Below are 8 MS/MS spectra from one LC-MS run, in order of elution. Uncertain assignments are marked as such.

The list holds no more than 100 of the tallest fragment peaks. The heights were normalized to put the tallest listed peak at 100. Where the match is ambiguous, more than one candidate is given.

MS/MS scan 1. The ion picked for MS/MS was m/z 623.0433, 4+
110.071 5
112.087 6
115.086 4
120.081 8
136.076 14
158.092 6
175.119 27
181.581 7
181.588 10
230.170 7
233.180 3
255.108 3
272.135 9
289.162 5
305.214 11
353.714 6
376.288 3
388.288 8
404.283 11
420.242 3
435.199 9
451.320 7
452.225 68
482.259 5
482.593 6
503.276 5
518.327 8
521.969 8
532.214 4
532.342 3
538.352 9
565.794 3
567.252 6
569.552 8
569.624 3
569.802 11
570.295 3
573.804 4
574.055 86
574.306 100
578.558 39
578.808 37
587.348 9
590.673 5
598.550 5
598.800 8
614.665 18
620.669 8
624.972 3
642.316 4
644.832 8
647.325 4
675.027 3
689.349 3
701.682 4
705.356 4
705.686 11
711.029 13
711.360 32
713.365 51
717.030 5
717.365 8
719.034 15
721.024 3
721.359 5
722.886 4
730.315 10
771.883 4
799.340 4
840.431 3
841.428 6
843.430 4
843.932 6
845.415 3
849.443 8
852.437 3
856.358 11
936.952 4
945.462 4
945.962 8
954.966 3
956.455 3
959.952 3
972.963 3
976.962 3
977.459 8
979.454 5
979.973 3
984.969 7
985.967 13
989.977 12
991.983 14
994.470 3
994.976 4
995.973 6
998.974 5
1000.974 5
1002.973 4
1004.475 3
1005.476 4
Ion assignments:
- y1 +R, 175.119
- y2 +N, 289.162
- y3 +Y, 452.225
- y4 +D, 567.252
- y5 +Y, 730.315
- b1 +(+304.21)-V, 404.283
- b2 +N, 518.327
- y1-NH3, 158.092
- y2-NH3, 272.135
- y3-NH3, 435.199
- y6-H3PO4, 799.340
- y7-H3PO4, 856.358
- y8-H3PO4²⁺, 644.832
- y9-H3PO4²⁺, 722.886
- b3-H3PO4, 587.348
- b5-H3PO4, 849.443
- b6-H3PO4²⁺, 503.276
- a1, 376.288
- p-H3PO4⁴⁺, 598.550
- immonium R-NH3, 112.087
- immonium F, 120.081
- immonium Y, 136.076
- intact tag, 305.214
- p-H3PO4⁴⁺ iso1, 598.800
Top candidate: (+304.21)-VNS(+79.97)FDRK(+304.21)GS(+79.97)YDYNR
Match probability: 99%
Modified residues: a TMTpro tag on the N-terminus, phosphorylation on S3, a TMTpro tag on K7 and phosphorylation on S9; Bond coverage: 7 of 13; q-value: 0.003; From protein: Uncharacterized protein (PF3D7_0505700, Q8I445)

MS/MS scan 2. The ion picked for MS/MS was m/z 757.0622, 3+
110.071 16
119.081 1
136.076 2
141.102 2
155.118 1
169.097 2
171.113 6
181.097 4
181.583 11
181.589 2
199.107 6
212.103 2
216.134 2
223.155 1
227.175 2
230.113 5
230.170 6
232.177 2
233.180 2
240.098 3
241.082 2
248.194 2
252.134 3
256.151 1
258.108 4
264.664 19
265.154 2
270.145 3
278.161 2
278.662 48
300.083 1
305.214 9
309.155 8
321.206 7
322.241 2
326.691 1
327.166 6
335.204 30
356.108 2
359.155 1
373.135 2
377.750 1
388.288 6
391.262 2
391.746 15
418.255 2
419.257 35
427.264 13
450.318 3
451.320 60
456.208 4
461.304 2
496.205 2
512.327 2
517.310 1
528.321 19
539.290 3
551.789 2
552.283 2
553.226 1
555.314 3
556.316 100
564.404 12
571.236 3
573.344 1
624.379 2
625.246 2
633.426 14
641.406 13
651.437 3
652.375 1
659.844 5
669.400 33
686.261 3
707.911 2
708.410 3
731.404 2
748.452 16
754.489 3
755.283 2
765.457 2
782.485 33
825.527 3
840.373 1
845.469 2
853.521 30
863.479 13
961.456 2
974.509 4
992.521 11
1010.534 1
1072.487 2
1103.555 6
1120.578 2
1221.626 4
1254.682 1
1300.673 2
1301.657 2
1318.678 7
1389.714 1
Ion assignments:
- y1 +K(+304.21), 451.320
- y2 +I, 564.404
- y3 +S(+79.97), 731.404
- y5 +DD, 961.456
- b1 +(+304.21)-N, 419.257
- b2 +H, 556.316
- b2²⁺, 278.662
- b3 +I, 669.400
- b3²⁺, 335.204
- b4 +L, 782.485
- b4²⁺, 391.746
- b5 +A, 853.521
- b5²⁺, 427.264
- y3-H3PO4, 633.426
- y4-H3PO4, 748.452
- y5-H3PO4, 863.479
- y6-H3PO4, 992.521
- y6-H2O, 1072.487
- y7-H3PO4, 1120.578
- y8-H3PO4, 1221.626
- y9-H3PO4, 1318.678
- y9-H3PO4²⁺, 659.844
- y10-H3PO4, 1389.714
- b2-NH3, 539.290
- b2-NH3²⁺, 270.145
- b3-NH3, 652.375
- b3-NH3²⁺, 326.691
- b4-NH3, 765.457
- b5-H2O²⁺, 418.255
- b7-H2O²⁺, 517.310
- a1, 391.262
- a2, 528.321
- a3, 641.406
- a4, 754.489
- a5, 825.527
- internal AP-CO, 141.102
- internal AP, 169.097
- internal PT-CO, 171.113
- internal PT-H2O, 181.097
- internal PT, 199.107
- internal TQ-H2O, 212.103
- internal IL, 227.175
- internal TQ, 230.113
- internal QE-H2O, 240.098
- internal QE, 258.108
- internal PTQ-H2O, 309.155
- internal PTQ, 327.166
- internal TQE, 359.155
- internal QED, 373.135
- internal PTQE, 456.208
- internal PTQED, 571.236
- internal PTQEDD, 686.261
- immonium H, 110.071
- intact tag, 305.214
Top candidate: (+304.21)-NHILAPTQEDDS(+79.97)IK(+304.21)
Match probability: 99%
Modified residues: a TMTpro tag on the N-terminus, phosphorylation on S12 and a TMTpro tag on K14; Bond coverage: 9 of 13; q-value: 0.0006; From protein: Heterochromatin protein 1 (PF3D7_1220900, Q8I5K4)

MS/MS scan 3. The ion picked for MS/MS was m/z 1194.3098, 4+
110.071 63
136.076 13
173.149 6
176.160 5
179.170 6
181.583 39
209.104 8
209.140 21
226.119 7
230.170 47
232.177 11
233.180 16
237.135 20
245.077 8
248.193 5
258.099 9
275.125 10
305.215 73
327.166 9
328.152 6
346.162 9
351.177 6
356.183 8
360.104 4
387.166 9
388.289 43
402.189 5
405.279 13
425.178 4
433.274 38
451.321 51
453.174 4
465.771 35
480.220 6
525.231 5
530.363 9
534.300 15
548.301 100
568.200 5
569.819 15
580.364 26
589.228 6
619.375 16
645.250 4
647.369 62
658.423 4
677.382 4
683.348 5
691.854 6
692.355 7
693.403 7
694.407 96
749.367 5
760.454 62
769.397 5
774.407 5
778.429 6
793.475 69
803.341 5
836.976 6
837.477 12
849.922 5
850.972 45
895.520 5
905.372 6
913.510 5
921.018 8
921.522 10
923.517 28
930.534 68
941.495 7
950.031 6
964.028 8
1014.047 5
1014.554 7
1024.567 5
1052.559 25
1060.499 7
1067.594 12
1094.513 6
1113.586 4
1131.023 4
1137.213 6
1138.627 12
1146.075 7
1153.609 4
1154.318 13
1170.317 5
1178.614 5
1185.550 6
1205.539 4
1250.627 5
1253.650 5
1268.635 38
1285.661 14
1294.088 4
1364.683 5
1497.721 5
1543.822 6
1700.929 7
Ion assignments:
- y1 +K(+304.21), 451.321
- y2 +E, 580.364
- y3 +N, 694.407
- y4 +V, 793.475
- y5 +H, 930.534
- y5²⁺, 465.771
- y6 +H, 1067.594
- y6²⁺, 534.300
- y7 +A, 1138.627
- y7²⁺, 569.819
- y8 +D, 1253.650
- y9²⁺ +E, 691.854
- y10 +D, 1497.721
- y10²⁺, 749.367
- b1 +(+304.21)-Q, 433.274
- b2 +D, 548.301
- b3 +V, 647.369
- b4 +L, 760.454
- b5 +Y, 923.517
- b6 +E, 1052.559
- b7 +T, 1153.609
- b8 +D, 1268.635
- b9 +K(+304.21), 1700.929
- b9²⁺, 850.972
- b12²⁺ +PQT, 1014.047
- y3-NH3, 677.382
- y5-NH3, 913.510
- y9-H2O, 1364.683
- y16-H3PO4²⁺, 1094.513
- b8-H2O, 1250.627
- a1, 405.279
- a3, 619.375
- a5, 895.520
- a6, 1024.567
- internal AH, 209.104
- internal HV-CO, 209.140
- internal PQ, 226.119
- internal HV, 237.135
- internal DE, 245.077
- internal HH, 275.125
- internal PQT, 327.166
- internal AHH, 346.162
- internal HVN, 351.177
- internal DED, 360.104
- internal EDAH, 453.174
- internal HVNE, 480.220
- internal K(+304.21)P, 530.363
- internal PQTM(+15.99)D, 589.228
- internal K(+304.21)PQ, 658.423
- internal ETDK(+304.21), 778.429
- immonium H, 110.071
- immonium Y, 136.076
- intact tag, 305.215
- y9²⁺ iso1, 692.355
- b12²⁺ iso1, 1014.554
Top candidate: (+304.21)-QDVLYETDK(+304.21)PQTM(+15.99)DEAS(+79.97)YEETVDEDAHHVNEK(+304.21)
Match probability: 60%
Alternative assignments: (+304.21)-QDVLYETDK(+304.21)PQTM(+15.99)DEASYEET(+79.97)VDEDAHHVNEK(+304.21) (25%); (+304.21)-QDVLYETDK(+304.21)PQT(+79.97)M(+15.99)DEASYEETVDEDAHHVNEK(+304.21) (10%)
The peaks do not settle the modification site.
From protein: High molecular weight rhoptry protein 3 (RhopH3, Q8I395)

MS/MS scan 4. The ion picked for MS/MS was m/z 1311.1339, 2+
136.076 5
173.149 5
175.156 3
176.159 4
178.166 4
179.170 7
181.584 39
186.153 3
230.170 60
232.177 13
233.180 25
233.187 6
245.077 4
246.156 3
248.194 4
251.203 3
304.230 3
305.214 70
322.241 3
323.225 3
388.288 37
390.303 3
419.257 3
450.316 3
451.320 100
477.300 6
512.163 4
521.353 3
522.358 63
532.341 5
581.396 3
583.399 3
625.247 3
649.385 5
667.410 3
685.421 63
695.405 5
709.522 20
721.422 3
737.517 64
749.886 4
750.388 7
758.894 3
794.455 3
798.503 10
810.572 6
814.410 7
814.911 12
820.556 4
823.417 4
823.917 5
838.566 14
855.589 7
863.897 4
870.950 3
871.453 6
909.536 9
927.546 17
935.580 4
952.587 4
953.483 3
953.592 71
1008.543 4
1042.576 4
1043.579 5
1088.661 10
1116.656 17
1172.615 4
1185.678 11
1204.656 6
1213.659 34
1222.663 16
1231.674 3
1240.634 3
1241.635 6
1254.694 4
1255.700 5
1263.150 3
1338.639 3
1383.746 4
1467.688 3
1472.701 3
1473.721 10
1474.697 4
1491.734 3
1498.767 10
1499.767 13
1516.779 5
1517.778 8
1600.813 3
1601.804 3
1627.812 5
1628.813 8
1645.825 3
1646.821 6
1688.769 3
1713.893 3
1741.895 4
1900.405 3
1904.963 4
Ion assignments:
- y1 +K(+304.21), 451.320
- y2 +A, 522.358
- y3 +Y, 685.421
- y4 +I, 798.503
- y5 +E, 927.546
- y6 +D, 1042.576
- b1 +(+304.21)-K(+304.21), 737.517
- b2 +T, 838.566
- b3 +D, 953.592
- b4 +Y, 1116.656
- y3-H2O, 667.410
- y5-H2O, 909.536
- y8-H3PO4, 1240.634
- b2-H2O, 820.556
- b3-H2O, 935.580
- b5-H3PO4, 1185.678
- a1, 709.522
- a2, 810.572
- a4, 1088.661
- internal ED, 245.077
- immonium Y, 136.076
- intact tag, 305.214
- y6 iso1, 1043.579
Top candidate: (+304.21)-K(+304.21)TDYS(+79.97)S(+79.97)EDEIYAK(+304.21)
Match probability: 99%
Modified residues: a TMTpro tag on the N-terminus, a TMTpro tag on K1, phosphorylation on S5, phosphorylation on S6 and a TMTpro tag on K13; Bond coverage: 10 of 12; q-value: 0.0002; From protein: Uncharacterized protein (PF3D7_0704300, A0A143ZVW7)

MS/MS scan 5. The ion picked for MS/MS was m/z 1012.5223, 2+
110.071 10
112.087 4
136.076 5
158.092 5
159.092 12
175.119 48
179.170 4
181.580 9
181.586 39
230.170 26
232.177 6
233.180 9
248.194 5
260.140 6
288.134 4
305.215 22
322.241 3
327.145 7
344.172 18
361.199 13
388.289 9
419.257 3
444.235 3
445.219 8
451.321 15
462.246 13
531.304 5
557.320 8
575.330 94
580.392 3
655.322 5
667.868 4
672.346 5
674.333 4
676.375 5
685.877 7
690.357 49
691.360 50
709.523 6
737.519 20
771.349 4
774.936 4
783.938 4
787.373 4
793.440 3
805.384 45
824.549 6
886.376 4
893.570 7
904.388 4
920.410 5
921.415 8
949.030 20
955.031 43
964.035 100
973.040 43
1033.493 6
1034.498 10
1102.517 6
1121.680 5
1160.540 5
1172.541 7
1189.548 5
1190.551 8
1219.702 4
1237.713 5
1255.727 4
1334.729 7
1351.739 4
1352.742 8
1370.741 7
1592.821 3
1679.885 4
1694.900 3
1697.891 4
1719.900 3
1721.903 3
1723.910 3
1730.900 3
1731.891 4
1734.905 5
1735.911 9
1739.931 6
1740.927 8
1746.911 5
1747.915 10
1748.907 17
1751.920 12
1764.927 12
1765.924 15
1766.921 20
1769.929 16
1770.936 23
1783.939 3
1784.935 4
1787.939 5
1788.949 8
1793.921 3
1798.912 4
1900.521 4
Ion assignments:
- y1 +R, 175.119
- y2 +W, 361.199
- y3 +T, 462.246
- y4 +L, 575.330
- y5 +D, 690.357
- y6 +D, 805.384
- y7 +D, 920.410
- y8 +I, 1033.493
- b1 +(+304.21)-K(+304.21), 737.519
- b2 +S, 824.549
- y1-NH3, 158.092
- y2-NH3, 344.172
- y3-H2O, 444.235
- y3-NH3, 445.219
- y4-H2O, 557.320
- y5-H2O, 672.346
- y6-H2O, 787.373
- y9-H3PO4, 1102.517
- y10-H3PO4, 1189.548
- b3-H3PO4, 893.570
- b5-H3PO4, 1121.680
- b7-H3PO4, 1351.739
- b7-H3PO4²⁺, 676.375
- a1, 709.523
- immonium R-NH3, 112.087
- immonium W, 159.092
- intact tag, 305.215
Top candidate: (+304.21)-K(+304.21)SS(+79.97)IDDDLTWR
Match probability: 99%
Modified residues: a TMTpro tag on the N-terminus, a TMTpro tag on K1 and phosphorylation on S3; Bond coverage: 10 of 10; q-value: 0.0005; From protein: Eukaryotic translation initiation factor 3 subunit A (PF3D7_1212700, Q8I5S6)

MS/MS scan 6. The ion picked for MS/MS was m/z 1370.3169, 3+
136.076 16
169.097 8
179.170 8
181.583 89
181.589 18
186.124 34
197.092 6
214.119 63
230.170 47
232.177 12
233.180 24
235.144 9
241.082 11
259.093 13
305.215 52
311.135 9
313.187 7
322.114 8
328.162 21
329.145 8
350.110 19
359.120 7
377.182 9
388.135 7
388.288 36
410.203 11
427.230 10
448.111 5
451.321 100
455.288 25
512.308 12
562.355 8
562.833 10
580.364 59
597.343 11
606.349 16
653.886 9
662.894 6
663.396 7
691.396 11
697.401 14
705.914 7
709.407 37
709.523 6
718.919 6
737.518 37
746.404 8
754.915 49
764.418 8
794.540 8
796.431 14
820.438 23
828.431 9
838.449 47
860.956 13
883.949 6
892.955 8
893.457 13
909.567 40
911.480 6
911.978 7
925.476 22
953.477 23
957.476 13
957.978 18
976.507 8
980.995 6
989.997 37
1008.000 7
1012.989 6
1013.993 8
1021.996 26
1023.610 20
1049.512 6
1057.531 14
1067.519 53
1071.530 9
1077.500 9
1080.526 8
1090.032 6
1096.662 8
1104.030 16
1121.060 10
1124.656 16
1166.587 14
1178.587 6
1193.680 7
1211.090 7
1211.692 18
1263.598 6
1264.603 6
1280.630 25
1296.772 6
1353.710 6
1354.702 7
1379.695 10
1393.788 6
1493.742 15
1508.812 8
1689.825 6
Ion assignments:
- y1 +K(+304.21), 451.321
- y2 +E, 580.364
- y3 +E, 709.407
- y4 +E, 838.449
- y5 +D, 953.477
- y6 +N, 1067.519
- y7 +V, 1166.587
- y8 +N, 1280.630
- y9 +V, 1379.695
- y10 +N, 1493.742
- y15²⁺, 1049.512
- b1 +(+304.21)-K(+304.21), 737.518
- b2 +G, 794.540
- b3 +D, 909.567
- b3²⁺, 455.288
- b4 +N, 1023.610
- b4²⁺, 512.308
- b5 +T, 1124.656
- b5²⁺, 562.833
- b6 +S, 1211.692
- b6²⁺, 606.349
- b7²⁺ +L, 662.894
- y2-H2O, 562.355
- y3-H2O, 691.396
- y4-H2O, 820.438
- y8-NH3, 1263.598
- y12-NH3, 1689.825
- b6-H2O, 1193.680
- b6-H2O²⁺, 597.343
- b7-H2O²⁺, 653.886
- b8-H3PO4, 1393.788
- b8-H3PO4²⁺, 697.401
- b9-H3PO4, 1508.812
- b9-H3PO4²⁺, 754.915
- b10-H3PO4²⁺, 828.431
- b11-H3PO4²⁺, 892.955
- b12-H3PO4²⁺, 957.476
- b13-H3PO4²⁺, 1021.996
- a1, 709.523
- a5, 1096.662
- internal VN-CO, 186.124
- internal VN, 214.119
- internal EE-H2O, 241.082
- internal EE, 259.093
- internal VNV, 313.187
- internal NVN, 328.162
- internal VND, 329.145
- internal NDE, 359.120
- internal YVN, 377.182
- internal EEE, 388.135
- internal VNVN, 427.230
- immonium Y, 136.076
- intact tag, 305.215
- b7²⁺ iso1, 663.396
- b11-H3PO4²⁺ iso1, 893.457
- b12-H3PO4²⁺ iso1, 957.978
- y8-NH3 iso1, 1264.603
Top candidate: (+304.21)-K(+304.21)GDNTSLS(+79.97)DM(+15.99)EEEYVNVNVNVNDEEEK(+304.21)
Match probability: 95%
Modified residues: a TMTpro tag on the N-terminus, a TMTpro tag on K1, phosphorylation on S8, oxidation on M10 and a TMTpro tag on K27; Bond coverage: 18 of 26; From protein: Myosin E, putative (PF3D7_0613900, C6KSY1)

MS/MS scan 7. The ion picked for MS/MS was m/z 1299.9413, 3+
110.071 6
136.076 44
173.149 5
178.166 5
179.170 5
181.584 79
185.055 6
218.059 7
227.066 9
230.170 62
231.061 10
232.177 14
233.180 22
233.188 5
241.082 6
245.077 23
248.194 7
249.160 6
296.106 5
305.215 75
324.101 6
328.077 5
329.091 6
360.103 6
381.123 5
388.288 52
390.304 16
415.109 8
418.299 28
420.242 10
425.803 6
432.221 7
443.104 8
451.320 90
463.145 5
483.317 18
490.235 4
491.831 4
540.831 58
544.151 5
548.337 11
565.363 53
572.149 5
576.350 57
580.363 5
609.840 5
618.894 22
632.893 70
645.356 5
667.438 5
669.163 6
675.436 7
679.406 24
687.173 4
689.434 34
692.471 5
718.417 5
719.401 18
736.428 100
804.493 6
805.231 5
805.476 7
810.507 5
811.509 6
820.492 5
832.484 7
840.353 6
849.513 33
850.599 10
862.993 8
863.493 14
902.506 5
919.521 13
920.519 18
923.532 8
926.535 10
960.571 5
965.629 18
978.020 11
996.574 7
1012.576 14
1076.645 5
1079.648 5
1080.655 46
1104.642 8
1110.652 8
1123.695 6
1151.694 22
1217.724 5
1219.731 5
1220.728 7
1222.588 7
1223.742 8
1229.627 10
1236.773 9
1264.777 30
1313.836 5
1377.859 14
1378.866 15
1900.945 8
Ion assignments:
- y1 +K(+304.21), 451.320
- y2 +N, 565.363
- y3 +N, 679.406
- y4 +G, 736.428
- y5 +L, 849.513
- y6 +Y, 1012.576
- y8 +GC(+57.02), 1229.627
- b1 +(+304.21)-L, 418.299
- b2 +K(+304.21), 850.599
- b2²⁺, 425.803
- b3 +D, 965.629
- b3²⁺, 483.317
- b4 +D, 1080.655
- b4²⁺, 540.831
- b5 +A, 1151.694
- b5²⁺, 576.350
- b6 +L, 1264.777
- b6²⁺, 632.893
- b7 +L, 1377.859
- b7²⁺, 689.434
- y2-NH3, 548.337
- y4-H2O, 718.417
- y4-NH3, 719.401
- y5-NH3, 832.484
- b9-H3PO4²⁺, 805.476
- a1, 390.304
- a5, 1123.695
- internal GC(+57.02), 218.059
- internal DE-H2O, 227.066
- internal DD, 231.061
- internal DE, 245.077
- internal C(+57.02)Y-CO, 296.106
- internal C(+57.02)Y, 324.101
- internal DDE, 360.103
- internal GC(+57.02)Y, 381.123
- immonium Y, 136.076
- intact tag, 305.215
- b7 iso1, 1378.866
Top candidate: (+304.21)-LK(+304.21)DDALLYS(+79.97)NDDEDEDEGC(+57.02)YLGNNK(+304.21)
Match probability: 98%
Modified residues: a TMTpro tag on the N-terminus, a TMTpro tag on K2, phosphorylation on S9, carbamidomethylation on C19 and a TMTpro tag on K25; Bond coverage: 14 of 24; From protein: AP2 domain transcription factor, putative (PF3D7_1107800, Q8IIS4)

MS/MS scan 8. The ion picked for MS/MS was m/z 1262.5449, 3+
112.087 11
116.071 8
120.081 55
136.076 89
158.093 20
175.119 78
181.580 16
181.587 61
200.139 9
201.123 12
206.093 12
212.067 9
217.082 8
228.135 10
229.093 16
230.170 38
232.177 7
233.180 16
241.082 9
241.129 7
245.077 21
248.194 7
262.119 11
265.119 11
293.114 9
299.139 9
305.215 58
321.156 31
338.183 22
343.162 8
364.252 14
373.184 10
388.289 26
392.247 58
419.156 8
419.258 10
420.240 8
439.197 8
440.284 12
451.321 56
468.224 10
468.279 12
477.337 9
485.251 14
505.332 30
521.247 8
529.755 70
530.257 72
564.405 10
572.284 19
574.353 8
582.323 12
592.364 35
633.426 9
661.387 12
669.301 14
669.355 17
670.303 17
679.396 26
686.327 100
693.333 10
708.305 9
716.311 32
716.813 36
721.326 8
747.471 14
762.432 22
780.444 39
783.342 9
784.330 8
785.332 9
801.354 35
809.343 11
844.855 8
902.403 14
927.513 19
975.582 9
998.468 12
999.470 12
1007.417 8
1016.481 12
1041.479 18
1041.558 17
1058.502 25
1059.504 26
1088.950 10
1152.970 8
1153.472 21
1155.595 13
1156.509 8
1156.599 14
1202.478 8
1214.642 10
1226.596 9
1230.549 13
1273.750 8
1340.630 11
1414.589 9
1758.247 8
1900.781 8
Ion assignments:
- y1 +R, 175.119
- y2 +Y, 338.183
- y3 +F, 485.251
- y4 +S, 572.284
- y5 +N, 686.327
- y6 +D, 801.354
- y8 +TR, 1058.502
- y8²⁺, 529.755
- y11²⁺ +EED, 716.311
- y13²⁺ +AD, 809.343
- b1 +(+304.21)-S, 392.247
- b2 +L, 505.332
- b3 +S, 592.364
- b4 +S, 679.396
- b5 +T, 780.444
- b6 +F, 927.513
- b7 +N, 1041.558
- b8 +N, 1155.595
- y1-NH3, 158.093
- y2-NH3, 321.156
- y3-NH3, 468.224
- y5-NH3, 669.301
- y6-H2O, 783.342
- y6-NH3, 784.330
- y8-NH3, 1041.479
- y8-NH3²⁺, 521.247
- y9-NH3, 1156.509
- y11-NH3, 1414.589
- y18-H3PO4²⁺, 1152.970
- b3-H2O, 574.353
- b4-H2O, 661.387
- b5-H2O, 762.432
- a1, 364.252
- a2, 477.337
- internal NI-CO, 200.139
- internal LS, 201.123
- internal DT, 217.082
- internal NI, 228.135
- internal NN, 229.093
- internal DE, 245.077
- internal FN, 262.119
- internal EY-CO, 265.119
- internal EY, 293.114
- internal NID, 343.162
- internal DTR, 373.184
- immonium R-NH3, 112.087
- immonium F, 120.081
- immonium Y, 136.076
- intact tag, 305.215
- y8²⁺ iso1, 530.257
- y11²⁺ iso1, 716.813
- y8 iso1, 1059.504
- y18-H3PO4²⁺ iso1, 1153.472
- b8 iso1, 1156.599
Top candidate: (+304.21)-SLSSTFNNIDEYYYS(+79.97)ADEEDTRDNSFYR
Match probability: 95%
Modified residues: a TMTpro tag on the N-terminus and phosphorylation on S15; Bond coverage: 17 of 27; From protein: choline-phosphate cytidylyltransferase (PF3D7_1316600, Q8IEE9)

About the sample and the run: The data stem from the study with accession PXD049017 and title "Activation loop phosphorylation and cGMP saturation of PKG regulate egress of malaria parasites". The sample is from Plasmodium falciparum 3D7. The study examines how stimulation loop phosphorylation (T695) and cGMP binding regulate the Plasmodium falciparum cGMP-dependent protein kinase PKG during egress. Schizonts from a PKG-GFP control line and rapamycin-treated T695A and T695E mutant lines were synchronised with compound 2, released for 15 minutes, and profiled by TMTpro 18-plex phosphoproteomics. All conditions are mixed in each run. Sample conditions: strain: 3D7; material: schizonts; treatment: compound 2 for 2 h then washout for 15 min; extract: phosphopeptides (SMOAC TiO2 and Fe-NTA), high pH reversed-phase fraction; tmt mix: PKG-GFP control, pkg T695A and pkg T695E lines (rapamycin treated), 3 biological x 2 technical replicates; fraction: 4. The protease here was trypsin. Acquired on Orbitrap Eclipse with HCD.